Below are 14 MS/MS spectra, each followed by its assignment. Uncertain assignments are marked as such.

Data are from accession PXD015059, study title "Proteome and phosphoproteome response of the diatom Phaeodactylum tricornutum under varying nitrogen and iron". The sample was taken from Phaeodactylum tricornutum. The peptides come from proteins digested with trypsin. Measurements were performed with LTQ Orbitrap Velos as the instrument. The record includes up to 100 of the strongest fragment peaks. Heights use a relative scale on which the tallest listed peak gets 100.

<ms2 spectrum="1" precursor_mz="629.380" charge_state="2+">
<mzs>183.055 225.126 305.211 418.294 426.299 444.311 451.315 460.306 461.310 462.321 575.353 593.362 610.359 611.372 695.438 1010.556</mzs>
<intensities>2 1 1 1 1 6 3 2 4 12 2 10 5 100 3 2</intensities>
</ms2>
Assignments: no assignments
Assignment: not identified
Observed mass: 1256.745 Da

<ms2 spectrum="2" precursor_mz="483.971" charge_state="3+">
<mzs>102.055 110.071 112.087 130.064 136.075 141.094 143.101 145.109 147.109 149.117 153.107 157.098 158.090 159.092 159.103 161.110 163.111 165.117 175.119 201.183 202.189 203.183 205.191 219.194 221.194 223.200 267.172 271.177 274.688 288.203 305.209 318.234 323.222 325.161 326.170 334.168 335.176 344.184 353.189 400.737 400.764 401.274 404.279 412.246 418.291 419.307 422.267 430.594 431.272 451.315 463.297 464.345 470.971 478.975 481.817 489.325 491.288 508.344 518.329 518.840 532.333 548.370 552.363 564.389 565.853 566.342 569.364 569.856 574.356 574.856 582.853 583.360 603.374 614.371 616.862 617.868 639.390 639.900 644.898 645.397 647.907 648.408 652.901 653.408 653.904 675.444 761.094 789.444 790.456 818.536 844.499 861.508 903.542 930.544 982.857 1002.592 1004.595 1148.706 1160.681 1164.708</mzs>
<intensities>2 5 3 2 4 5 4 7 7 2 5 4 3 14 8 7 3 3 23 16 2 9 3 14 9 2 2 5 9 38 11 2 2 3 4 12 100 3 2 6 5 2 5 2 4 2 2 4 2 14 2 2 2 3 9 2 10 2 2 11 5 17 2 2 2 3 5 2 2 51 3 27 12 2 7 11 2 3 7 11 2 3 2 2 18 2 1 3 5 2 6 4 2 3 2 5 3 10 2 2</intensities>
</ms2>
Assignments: 451.315 y1, 548.370 y2, 274.688 y2^2, 404.279 b1, 532.333 b2, 603.374 b3, 789.444 b4, 159.092 imm(W), 305.209 intact tag
Assignment: [iTRAQ8plex]-VQAWIPK[iTRAQ8plex] 65%
Observed mass: 1448.891 Da

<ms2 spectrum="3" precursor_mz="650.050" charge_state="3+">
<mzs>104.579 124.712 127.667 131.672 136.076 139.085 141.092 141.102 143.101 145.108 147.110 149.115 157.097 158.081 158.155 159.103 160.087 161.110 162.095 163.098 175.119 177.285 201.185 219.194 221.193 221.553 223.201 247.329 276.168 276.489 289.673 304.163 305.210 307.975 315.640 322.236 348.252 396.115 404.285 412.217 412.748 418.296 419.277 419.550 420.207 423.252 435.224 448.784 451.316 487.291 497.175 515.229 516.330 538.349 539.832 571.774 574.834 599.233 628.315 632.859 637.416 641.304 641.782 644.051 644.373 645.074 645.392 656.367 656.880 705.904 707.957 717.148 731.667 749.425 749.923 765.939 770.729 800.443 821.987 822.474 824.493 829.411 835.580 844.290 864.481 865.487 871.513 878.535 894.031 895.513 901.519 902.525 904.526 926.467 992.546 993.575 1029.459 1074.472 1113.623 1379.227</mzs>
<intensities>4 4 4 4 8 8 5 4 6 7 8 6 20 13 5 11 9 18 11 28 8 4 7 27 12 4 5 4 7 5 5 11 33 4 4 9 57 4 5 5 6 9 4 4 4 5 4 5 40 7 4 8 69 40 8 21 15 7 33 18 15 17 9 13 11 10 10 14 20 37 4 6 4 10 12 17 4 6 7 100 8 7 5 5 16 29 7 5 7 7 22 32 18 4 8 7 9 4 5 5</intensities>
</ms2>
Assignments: 451.316 y1, 538.349 y2, 637.416 y3, 871.513 y5, 765.939 y11^2, 418.296 b1, 574.834 b8^2, 656.367 b9^2, 705.904 b10^2, 749.425 b11^2, 644.051 parent-H2O^3, 644.373 parent-NH3^3, 136.076 imm(Y), 305.210 intact tag, 749.923 b11^2 iso1
Assignment: [iTRAQ8plex]-LYRPGSVAYVSK[iTRAQ8plex] 50%
Observed mass: 1947.128 Da

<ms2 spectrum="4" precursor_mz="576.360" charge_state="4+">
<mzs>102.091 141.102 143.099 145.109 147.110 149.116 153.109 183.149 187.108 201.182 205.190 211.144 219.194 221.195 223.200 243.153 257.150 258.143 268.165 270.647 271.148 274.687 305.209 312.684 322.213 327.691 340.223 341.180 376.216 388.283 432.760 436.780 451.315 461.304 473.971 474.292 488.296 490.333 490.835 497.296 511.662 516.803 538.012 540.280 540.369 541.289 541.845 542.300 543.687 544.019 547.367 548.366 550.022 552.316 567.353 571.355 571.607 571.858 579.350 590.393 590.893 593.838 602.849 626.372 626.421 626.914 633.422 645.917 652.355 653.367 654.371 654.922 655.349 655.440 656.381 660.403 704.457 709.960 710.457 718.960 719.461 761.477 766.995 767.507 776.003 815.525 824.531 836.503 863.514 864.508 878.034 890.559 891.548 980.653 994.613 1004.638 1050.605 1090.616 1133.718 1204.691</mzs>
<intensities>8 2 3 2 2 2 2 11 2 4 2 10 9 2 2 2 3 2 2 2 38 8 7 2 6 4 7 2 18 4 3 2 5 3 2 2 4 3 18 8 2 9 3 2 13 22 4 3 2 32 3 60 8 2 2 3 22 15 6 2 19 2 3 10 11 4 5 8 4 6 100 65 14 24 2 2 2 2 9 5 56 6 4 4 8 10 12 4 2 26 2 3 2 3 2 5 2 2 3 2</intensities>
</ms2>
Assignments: no assignments
Assignment: no confident match
Observed mass: 2301.411 Da

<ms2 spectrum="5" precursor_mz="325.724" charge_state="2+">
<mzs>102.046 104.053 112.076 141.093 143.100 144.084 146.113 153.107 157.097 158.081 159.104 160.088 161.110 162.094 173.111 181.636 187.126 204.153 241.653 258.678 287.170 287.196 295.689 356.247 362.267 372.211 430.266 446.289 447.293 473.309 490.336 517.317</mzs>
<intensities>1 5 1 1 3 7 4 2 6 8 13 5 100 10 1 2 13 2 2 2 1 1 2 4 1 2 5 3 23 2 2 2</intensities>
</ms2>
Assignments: no assignments
Assignment: unidentified
Observed mass: 649.433 Da

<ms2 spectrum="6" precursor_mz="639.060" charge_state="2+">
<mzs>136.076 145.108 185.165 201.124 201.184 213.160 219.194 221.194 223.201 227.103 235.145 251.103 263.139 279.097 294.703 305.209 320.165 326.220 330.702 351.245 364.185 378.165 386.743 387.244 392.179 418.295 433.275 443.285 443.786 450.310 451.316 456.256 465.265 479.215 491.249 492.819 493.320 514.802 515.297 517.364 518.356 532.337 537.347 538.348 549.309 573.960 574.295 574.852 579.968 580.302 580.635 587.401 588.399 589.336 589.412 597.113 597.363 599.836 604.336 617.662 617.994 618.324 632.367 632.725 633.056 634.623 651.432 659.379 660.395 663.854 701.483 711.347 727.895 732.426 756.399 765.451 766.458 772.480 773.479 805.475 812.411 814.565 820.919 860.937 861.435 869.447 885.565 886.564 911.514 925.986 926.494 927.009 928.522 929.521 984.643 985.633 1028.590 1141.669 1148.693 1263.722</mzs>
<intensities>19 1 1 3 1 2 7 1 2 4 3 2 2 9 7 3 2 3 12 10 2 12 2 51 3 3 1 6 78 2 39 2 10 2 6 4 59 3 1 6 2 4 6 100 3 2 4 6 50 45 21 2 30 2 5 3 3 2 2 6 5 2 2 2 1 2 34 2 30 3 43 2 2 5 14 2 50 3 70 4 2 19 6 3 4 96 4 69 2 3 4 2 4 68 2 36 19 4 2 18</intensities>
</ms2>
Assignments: no assignments
Assignment: not identified
Observed mass: 1276.105 Da

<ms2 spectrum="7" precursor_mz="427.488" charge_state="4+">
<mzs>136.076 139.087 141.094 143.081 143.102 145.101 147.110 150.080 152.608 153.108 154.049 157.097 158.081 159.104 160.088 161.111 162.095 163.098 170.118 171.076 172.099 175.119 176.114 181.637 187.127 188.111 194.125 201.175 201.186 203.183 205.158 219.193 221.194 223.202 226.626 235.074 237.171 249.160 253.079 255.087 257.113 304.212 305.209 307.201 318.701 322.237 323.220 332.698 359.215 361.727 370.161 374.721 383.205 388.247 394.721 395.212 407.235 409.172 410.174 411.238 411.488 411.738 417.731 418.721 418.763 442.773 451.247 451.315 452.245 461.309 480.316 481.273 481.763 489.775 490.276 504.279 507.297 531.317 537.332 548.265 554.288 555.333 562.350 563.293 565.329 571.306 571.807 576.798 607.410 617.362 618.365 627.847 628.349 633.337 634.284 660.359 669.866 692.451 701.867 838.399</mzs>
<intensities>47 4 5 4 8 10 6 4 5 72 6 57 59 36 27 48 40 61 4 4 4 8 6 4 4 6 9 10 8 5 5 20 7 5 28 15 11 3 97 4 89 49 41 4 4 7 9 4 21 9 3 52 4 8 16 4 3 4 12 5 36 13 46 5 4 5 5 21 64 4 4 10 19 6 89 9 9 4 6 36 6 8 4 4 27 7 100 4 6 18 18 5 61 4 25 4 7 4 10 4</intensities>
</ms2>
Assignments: 175.119 y1, 607.410 y2, 304.212 y2^2, 361.727 y3^2, 490.276 y5^2, 571.807 y6^2, 628.349 y7^2, 452.245 b1, 565.329 b2, 417.731 y4-NH3^2, 481.273 y5-H2O^2, 481.763 y5-NH3^2, 563.293 y6-NH3^2, 537.332 a2, 411.488 parent-CH4SO^4, 136.076 imm(Y), 305.209 intact tag, 411.738 parent-CH4SO^4 iso1
Assignment: [iTRAQ8plex]-M[Oxidation]IYQEDK[iTRAQ8plex]R 60%
Observed mass: 1705.923 Da

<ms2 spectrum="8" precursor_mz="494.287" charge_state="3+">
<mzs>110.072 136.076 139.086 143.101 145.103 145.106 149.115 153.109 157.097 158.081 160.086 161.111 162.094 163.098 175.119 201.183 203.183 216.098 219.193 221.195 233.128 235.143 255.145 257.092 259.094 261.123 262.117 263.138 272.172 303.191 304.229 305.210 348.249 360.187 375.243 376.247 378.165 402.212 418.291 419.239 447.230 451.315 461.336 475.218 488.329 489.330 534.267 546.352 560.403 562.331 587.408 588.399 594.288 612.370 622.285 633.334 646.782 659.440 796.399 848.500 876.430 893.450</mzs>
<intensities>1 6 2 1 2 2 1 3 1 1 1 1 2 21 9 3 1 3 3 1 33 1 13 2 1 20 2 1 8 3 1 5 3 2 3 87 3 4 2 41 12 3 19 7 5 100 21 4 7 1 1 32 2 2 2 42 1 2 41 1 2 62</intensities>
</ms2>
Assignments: 175.119 y1, 272.172 y2, 419.239 y3, 534.267 y4, 633.334 y5, 796.399 y6, 893.450 y7, 447.230 y7^2, 376.247 b1, 489.330 b2, 588.399 b3, 255.145 y2-NH3, 402.212 y3-NH3, 876.430 y7-NH3, 348.249 a1, 461.336 a2, 560.403 a3, 233.128 internal PY-CO, 235.143 internal YV-CO, 261.123 internal PY, 263.138 internal YV, 378.165 internal YVD, 475.218 internal PYVD, 622.285 internal PYVDF, 136.076 imm(Y), 305.210 intact tag
Assignment: [iTRAQ8plex]-ALVPYVDFPR 99%
Mods: an iTRAQ 8-plex tag on the N-terminus
Protein's organism: Phaeodactylum tricornutum
Observed mass: 1479.839 Da

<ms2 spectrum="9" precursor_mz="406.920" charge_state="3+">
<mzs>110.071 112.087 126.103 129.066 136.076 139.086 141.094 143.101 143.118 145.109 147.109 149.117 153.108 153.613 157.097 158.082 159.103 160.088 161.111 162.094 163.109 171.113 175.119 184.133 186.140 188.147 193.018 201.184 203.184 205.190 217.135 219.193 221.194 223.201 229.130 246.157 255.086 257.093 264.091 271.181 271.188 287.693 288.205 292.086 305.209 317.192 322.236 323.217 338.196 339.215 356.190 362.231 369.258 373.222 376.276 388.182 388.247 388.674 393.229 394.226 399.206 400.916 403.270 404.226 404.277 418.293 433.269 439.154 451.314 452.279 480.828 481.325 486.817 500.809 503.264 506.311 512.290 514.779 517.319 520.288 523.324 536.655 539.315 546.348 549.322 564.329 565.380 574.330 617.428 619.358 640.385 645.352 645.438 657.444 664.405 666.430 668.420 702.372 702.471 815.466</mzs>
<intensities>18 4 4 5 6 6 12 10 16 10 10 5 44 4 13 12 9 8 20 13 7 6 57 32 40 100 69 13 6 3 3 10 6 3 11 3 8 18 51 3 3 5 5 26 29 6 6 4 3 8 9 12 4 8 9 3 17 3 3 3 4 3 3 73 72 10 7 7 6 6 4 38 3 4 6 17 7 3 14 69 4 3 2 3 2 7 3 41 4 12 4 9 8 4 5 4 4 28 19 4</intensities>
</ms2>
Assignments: 175.119 y1, 246.157 y2, 317.192 y3, 159.103 y3^2, 404.226 y4, 517.319 y5, 574.330 y6, 815.466 y9, 404.277 b1, 229.130 y2-NH3, 400.916 parent-H2O^3, 112.087 imm(R-NH3)
Assignment: [iTRAQ8plex]-VLGAGISAAR 85%
Mods: an iTRAQ 8-plex tag on the N-terminus
Protein's organism: Phaeodactylum tricornutum
Observed mass: 1217.738 Da

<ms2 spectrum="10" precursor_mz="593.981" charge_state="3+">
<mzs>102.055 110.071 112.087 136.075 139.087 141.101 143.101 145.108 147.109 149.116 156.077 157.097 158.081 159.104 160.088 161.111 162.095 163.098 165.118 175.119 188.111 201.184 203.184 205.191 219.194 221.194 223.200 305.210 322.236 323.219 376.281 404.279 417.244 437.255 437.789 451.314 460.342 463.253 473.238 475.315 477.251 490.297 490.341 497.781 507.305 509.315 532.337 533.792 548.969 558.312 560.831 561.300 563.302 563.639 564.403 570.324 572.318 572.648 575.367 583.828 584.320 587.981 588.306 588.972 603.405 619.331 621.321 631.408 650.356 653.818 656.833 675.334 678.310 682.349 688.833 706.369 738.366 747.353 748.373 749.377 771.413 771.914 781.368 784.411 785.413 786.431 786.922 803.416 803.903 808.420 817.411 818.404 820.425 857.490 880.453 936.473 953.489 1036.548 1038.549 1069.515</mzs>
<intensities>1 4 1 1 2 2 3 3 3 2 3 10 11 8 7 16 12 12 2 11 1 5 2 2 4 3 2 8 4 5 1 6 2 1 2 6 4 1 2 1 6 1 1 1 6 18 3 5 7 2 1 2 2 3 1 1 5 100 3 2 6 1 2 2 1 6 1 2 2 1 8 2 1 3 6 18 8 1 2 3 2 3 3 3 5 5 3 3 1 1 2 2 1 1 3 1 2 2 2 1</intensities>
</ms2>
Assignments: 175.119 y1, 417.244 y3, 675.334 y5, 473.238 y7^2, 688.833 y12^2, 404.279 b1, 475.315 b2, 532.337 b3, 631.408 b4, 682.349 b10^2, 803.416 b12^2, 656.833 y12-CH4SO^2, 376.281 a1, 572.648 parent-CH4SO^3, 587.981 parent-H2O^3, 588.306 parent-NH3^3, 102.055 imm(E), 112.087 imm(R-NH3), 305.210 intact tag
Assignment: [iTRAQ8plex]-VAGVGM[Oxidation]NREELER 75%
Observed mass: 1778.921 Da

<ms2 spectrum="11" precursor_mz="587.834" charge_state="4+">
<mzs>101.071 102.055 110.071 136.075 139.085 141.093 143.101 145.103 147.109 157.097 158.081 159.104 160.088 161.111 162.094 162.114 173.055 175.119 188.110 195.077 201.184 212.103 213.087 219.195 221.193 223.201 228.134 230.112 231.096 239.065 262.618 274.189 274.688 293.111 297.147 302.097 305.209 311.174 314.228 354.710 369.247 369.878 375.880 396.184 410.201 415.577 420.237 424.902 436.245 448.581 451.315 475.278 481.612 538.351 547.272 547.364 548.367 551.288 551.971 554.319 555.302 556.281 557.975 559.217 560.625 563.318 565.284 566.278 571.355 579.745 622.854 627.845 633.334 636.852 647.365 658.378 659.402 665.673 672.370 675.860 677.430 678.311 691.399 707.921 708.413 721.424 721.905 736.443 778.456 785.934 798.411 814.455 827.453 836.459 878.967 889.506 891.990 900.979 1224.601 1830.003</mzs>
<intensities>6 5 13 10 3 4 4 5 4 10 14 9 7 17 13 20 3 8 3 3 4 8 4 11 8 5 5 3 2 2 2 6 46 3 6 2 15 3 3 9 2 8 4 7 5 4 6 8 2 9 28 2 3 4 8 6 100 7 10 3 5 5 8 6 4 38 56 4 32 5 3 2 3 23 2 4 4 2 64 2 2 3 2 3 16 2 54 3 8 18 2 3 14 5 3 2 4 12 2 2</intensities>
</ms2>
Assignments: 451.315 y1, 548.367 y2, 274.688 y2^2, 778.456 y4, 420.237 b1, 563.318 b5^2, 636.852 b6^2, 672.370 b7^2, 721.905 b8^2, 785.934 b9^2, 836.459 b10^2, 900.979 b11^2, 659.402 y3-H2O, 627.845 b6-H2O^2, 827.453 b10-H2O^2, 212.103 internal QT-H2O, 213.087 internal TE-H2O, 228.134 internal VQ, 230.112 internal QT, 231.096 internal TE, 101.071 imm(Q), 102.055 imm(E), 305.209 intact tag
Assignment: [iTRAQ8plex]-DEGSK[iTRAQ8plex]FAVQTEPK[iTRAQ8plex] 95%
Mods: an iTRAQ 8-plex tag on the N-terminus, an iTRAQ 8-plex tag on K5 and an iTRAQ 8-plex tag on K13
Protein's organism: Phaeodactylum tricornutum
Observed mass: 2347.307 Da

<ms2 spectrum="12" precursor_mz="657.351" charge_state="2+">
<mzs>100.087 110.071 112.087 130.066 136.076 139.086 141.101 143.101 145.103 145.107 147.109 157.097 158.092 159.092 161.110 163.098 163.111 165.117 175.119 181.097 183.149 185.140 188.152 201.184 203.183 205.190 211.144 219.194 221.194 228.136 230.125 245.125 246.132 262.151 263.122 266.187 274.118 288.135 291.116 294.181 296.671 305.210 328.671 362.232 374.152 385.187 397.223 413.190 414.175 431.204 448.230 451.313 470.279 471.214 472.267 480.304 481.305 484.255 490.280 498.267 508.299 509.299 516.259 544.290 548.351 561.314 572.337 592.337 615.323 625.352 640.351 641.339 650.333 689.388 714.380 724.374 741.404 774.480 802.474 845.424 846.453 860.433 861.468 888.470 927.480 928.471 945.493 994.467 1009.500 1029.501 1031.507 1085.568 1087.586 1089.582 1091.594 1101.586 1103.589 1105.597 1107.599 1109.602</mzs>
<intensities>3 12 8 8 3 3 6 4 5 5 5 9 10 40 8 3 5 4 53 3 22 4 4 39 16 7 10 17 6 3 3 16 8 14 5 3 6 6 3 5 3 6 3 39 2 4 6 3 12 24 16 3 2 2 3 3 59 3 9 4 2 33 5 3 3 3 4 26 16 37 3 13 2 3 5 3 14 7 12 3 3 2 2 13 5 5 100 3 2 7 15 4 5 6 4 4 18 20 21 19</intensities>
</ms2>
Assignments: 175.119 y1, 262.151 y2, 448.230 y3, 561.314 y4, 362.232 b1, 509.299 b2, 158.092 y1-NH3, 245.125 y2-NH3, 431.204 y3-NH3, 544.290 y4-NH3, 640.351 y5-H2O, 641.339 y5-NH3, 741.404 y6-CH4SO, 888.470 y7-CH4SO, 592.337 b3-CH4SO, 689.388 b4-CH4SO, 802.474 b5-CH4SO, 481.305 a2, 625.352 parent-CH4SO^2, 397.223 internal PIW, 484.255 internal PIWS, 112.087 imm(R-NH3), 159.092 imm(W), 305.210 intact tag
Assignment: [iTRAQ8plex]-GFM[Oxidation]PIWSR 85%
Mods: an iTRAQ 8-plex tag on the N-terminus and oxidation on M3
Protein's organism: Phaeodactylum tricornutum
Observed mass: 1312.687 Da

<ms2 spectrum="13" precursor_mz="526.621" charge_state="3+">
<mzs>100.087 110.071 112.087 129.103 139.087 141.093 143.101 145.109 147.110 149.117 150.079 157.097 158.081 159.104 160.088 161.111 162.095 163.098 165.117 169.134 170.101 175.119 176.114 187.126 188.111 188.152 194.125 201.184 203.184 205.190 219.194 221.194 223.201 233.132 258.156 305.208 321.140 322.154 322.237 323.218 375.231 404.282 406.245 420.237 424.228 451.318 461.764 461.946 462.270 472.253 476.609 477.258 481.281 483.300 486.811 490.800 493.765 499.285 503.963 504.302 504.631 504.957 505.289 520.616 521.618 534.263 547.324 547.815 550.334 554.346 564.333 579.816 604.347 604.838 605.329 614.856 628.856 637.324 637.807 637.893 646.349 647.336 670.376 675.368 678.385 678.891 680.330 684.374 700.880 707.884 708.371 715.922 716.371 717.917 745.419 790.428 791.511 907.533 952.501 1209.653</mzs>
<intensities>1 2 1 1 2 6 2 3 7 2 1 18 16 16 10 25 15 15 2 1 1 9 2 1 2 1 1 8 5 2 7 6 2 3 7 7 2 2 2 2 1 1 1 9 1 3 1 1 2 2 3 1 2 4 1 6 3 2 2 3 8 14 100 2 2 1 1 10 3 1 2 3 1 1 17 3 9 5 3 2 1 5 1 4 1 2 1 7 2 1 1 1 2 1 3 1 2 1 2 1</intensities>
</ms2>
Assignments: 175.119 y1, 322.154 y2, 579.816 y7^2, 420.237 b1, 477.258 b2, 490.800 b4^2, 564.333 b5^2, 628.856 b6^2, 258.156 y2-CH4SO, 534.263 y4-CH4SO, 547.815 y7-CH4SO^2, 505.289 parent-CH4SO^3, 520.616 parent-H2O^3, 112.087 imm(R-NH3)
Assignment: [iTRAQ8plex]-DGAK[iTRAQ8plex]FEM[Oxidation]R 75%
Observed mass: 1576.841 Da

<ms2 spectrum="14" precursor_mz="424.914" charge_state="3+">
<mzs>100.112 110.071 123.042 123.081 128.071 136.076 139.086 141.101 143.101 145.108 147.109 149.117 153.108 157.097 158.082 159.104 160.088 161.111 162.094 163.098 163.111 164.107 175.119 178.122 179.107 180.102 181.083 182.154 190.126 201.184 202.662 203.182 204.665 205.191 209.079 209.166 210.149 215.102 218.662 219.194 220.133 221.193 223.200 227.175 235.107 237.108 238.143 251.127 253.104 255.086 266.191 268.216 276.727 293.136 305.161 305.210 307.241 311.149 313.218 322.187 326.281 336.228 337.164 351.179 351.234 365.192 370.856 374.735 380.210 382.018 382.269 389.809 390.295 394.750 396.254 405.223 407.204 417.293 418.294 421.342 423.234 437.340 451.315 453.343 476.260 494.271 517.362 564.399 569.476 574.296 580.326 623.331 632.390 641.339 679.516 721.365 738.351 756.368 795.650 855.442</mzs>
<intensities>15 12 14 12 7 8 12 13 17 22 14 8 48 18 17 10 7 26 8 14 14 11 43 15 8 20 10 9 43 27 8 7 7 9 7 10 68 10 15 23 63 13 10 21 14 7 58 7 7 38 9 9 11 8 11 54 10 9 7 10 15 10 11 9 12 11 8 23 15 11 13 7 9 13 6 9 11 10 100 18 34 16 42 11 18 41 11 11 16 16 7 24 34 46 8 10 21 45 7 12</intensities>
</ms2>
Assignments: 175.119 y1, 322.187 y2, 423.234 y3, 494.271 y4, 641.339 y5, 756.368 y6, 855.442 y7, 418.294 b1, 517.362 b2, 632.390 b3, 305.161 y2-NH3, 405.223 y3-H2O, 476.260 y4-H2O, 623.331 y5-H2O, 738.351 y6-H2O, 390.295 a1, 305.210 intact tag
Assignment: [iTRAQ8plex]-IVDFATFR 98%
Mods: an iTRAQ 8-plex tag on the N-terminus
Protein's organism: Phaeodactylum tricornutum
Observed mass: 1271.720 Da